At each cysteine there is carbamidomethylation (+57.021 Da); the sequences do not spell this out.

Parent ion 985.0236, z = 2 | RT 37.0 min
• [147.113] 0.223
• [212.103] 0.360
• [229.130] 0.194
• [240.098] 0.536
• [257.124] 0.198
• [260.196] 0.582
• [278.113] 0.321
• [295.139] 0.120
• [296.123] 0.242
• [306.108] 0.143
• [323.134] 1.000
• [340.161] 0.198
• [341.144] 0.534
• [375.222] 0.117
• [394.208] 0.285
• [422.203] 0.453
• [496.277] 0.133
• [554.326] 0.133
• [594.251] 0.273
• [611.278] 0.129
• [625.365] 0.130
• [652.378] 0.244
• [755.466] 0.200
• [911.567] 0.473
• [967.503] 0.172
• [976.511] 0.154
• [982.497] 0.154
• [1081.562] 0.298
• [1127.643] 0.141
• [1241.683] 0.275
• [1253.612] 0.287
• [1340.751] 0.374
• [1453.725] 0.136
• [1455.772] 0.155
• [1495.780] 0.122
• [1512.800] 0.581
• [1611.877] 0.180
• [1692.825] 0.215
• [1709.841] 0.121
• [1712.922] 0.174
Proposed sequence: none found

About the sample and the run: The sample: genotype: wild type. The enzyme used for digestion was trypsin. Fragmentation by HCD.